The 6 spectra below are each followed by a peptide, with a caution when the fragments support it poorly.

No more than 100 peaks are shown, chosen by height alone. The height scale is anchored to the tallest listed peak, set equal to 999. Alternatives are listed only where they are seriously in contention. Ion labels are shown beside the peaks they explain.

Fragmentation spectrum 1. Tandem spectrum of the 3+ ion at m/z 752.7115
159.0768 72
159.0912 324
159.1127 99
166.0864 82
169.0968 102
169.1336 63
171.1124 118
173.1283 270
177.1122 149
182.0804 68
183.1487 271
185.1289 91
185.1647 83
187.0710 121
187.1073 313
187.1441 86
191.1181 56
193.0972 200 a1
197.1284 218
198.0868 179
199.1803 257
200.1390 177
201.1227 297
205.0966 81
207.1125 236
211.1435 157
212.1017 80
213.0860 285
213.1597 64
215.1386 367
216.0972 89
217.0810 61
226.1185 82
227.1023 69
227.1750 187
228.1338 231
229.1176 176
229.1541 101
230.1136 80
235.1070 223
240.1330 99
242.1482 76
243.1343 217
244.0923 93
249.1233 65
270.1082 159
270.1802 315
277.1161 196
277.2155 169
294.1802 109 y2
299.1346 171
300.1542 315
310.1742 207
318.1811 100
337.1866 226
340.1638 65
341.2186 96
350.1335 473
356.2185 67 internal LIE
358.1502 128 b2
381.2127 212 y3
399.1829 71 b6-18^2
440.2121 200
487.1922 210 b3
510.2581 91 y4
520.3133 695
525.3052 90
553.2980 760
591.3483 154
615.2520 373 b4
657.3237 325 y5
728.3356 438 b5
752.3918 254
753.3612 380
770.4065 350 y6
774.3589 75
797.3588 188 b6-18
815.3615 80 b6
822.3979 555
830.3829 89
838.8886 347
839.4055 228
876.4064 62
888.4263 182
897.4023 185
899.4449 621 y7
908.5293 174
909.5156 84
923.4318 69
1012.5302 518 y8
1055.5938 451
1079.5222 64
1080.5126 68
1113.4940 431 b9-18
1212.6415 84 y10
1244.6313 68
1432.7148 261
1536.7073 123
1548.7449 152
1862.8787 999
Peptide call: [Carbamidomethyl]-YHEQLSTQSLIELFESFK [more likely than not] or YH[Carbamidomethyl]EQLSTQSLIELFESFK [less likely]
The doubt is over which residue is modified.

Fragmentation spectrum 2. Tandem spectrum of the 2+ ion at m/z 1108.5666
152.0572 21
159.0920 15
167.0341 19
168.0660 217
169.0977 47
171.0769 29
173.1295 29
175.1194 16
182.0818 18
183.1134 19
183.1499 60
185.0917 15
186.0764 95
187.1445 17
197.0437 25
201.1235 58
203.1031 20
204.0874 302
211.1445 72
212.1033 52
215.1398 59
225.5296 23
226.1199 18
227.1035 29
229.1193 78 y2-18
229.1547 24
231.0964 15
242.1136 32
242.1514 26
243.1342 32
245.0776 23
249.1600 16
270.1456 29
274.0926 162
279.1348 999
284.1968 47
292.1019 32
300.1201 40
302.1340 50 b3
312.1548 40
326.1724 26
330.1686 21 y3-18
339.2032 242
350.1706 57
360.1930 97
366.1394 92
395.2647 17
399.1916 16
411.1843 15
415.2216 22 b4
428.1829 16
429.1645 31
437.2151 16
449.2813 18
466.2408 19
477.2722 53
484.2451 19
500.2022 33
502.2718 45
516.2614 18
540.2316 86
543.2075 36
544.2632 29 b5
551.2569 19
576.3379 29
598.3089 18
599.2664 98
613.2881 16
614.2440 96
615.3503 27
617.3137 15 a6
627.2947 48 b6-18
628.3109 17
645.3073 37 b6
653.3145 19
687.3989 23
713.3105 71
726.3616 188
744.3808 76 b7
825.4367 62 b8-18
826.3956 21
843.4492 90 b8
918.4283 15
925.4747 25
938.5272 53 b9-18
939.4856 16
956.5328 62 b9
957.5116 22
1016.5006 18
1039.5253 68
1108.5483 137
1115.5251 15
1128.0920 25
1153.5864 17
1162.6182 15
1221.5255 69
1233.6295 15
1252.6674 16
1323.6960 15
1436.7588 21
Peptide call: SDVLETVVLINPSDEAVSTEV [highly likely]
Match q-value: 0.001
From protein: Microtubule-associated protein 1B (Map1b, P14873)
Organism: Mus musculus

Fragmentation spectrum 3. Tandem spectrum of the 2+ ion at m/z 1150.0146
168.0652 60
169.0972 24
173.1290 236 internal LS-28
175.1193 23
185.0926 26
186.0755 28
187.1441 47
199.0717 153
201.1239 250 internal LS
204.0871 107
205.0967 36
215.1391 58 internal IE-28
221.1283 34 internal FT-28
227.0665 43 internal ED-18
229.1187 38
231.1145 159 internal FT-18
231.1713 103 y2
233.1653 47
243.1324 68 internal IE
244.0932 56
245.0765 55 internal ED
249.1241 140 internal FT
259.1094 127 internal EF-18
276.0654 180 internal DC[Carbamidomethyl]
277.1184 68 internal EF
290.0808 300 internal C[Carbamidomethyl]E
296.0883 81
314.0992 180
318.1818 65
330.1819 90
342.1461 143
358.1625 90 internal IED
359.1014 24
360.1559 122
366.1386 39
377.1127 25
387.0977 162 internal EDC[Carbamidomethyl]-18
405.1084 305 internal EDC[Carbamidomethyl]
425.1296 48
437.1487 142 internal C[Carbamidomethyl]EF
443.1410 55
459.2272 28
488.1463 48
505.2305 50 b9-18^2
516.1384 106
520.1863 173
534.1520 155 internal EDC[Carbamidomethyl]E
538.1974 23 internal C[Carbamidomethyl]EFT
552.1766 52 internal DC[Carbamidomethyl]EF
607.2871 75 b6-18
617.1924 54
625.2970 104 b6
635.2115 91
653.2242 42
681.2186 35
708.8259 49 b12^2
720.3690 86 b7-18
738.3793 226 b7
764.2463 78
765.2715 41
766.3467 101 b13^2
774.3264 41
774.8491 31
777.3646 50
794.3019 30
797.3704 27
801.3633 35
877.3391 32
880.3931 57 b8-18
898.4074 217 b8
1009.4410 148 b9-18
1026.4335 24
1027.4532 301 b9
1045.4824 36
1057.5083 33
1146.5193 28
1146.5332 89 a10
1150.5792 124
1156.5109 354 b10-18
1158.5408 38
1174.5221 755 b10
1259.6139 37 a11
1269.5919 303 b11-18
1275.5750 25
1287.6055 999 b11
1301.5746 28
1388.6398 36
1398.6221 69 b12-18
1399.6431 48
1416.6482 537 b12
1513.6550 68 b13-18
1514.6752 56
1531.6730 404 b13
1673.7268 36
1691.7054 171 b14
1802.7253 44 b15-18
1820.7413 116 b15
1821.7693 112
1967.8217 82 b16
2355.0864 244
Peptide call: ETGLSHLC[Carbamidomethyl]EFIEDC[Carbamidomethyl]EFTVL [almost certain]
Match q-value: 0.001
From protein: Coatomer subunit gamma-1 (Copg1, Q9QZE5)
Organism: Mus musculus

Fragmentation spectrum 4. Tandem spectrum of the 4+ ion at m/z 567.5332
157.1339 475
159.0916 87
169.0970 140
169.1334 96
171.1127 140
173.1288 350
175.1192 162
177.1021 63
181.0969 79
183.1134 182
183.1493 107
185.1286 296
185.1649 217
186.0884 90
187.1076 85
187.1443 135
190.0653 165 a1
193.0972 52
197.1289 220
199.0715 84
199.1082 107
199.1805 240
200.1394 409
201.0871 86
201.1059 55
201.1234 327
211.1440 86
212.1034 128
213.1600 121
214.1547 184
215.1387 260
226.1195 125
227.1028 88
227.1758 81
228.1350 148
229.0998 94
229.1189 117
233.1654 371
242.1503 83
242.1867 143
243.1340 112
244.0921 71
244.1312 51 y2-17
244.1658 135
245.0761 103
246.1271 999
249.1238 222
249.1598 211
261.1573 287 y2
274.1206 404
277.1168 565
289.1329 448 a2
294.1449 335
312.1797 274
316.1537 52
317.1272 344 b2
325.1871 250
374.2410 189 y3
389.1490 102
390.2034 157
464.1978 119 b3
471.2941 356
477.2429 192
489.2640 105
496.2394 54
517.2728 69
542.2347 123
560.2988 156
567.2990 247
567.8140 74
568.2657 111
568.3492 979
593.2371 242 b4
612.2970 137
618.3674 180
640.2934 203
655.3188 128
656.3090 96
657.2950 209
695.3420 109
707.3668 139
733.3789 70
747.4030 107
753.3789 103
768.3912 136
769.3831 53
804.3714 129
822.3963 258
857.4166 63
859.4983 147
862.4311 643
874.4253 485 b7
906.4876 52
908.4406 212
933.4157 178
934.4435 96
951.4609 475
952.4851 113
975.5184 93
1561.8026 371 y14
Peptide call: [Carbamidomethyl]-C[Carbamidomethyl]VFELPAENAKPHDVEINK [about even]

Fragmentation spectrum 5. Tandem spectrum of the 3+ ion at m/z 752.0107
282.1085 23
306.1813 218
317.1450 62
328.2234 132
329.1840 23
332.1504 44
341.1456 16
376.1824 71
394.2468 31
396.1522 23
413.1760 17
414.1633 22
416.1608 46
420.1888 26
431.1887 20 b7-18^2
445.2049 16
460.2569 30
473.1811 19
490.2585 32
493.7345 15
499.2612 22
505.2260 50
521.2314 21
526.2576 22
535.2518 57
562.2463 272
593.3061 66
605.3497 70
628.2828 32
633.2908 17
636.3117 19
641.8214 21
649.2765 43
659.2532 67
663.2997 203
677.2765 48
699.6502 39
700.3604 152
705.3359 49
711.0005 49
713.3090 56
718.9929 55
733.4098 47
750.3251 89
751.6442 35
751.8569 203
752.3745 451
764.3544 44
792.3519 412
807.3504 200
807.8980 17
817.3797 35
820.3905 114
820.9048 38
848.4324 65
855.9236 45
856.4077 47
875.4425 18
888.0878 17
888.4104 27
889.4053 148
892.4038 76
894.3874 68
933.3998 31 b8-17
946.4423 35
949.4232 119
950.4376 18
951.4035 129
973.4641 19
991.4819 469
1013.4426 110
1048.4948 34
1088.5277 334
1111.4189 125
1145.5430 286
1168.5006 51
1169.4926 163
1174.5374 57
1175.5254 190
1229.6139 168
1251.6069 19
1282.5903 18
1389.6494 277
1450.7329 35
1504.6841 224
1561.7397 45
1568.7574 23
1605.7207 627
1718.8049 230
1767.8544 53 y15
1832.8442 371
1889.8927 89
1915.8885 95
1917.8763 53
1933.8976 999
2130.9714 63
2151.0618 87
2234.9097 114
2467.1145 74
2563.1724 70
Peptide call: EDQNYKTAFGSQNSRDTHR [less likely]

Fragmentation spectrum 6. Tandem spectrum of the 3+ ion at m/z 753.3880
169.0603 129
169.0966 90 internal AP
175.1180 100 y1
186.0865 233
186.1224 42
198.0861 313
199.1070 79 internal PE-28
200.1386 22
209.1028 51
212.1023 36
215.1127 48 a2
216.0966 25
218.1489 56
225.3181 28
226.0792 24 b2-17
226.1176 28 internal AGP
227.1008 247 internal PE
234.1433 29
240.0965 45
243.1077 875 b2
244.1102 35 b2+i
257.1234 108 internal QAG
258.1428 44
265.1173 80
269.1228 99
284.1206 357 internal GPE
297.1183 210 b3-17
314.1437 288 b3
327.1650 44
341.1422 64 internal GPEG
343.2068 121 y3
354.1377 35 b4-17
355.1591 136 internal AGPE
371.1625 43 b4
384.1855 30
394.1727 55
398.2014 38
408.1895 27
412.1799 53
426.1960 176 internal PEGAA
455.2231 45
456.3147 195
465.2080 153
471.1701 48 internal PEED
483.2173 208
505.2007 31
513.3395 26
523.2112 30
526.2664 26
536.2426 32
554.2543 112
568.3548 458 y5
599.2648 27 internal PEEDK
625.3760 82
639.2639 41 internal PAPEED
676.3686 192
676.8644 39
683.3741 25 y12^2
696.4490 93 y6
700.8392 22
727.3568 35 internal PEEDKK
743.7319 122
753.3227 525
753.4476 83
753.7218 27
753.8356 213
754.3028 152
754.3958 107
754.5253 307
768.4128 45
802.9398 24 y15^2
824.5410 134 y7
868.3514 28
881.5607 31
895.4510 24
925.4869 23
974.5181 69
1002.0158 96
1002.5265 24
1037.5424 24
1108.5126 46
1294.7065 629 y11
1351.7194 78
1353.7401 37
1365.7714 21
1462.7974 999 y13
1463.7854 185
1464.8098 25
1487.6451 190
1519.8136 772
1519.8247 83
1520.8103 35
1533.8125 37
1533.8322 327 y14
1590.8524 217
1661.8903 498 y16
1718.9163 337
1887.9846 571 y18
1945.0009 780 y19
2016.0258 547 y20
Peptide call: [Carbamidomethyl]-GQAGPEGAAPAPEEDKKPKPAR [less likely] or GQAGPE[Carbamidomethyl]GAAPAPEEDKKPKPAR [less likely]
The doubt is over which residue is modified.

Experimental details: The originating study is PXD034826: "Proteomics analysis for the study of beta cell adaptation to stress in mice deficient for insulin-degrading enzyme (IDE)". This one is from Mus musculus. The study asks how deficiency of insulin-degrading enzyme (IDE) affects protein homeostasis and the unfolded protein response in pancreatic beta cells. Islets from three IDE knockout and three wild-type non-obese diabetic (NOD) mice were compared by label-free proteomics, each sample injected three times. Proteins were digested with trypsin. Spectra from timsTOF. Multiply charged fragments may be listed at their singly charged m/z, since the data were charge-deconvoluted.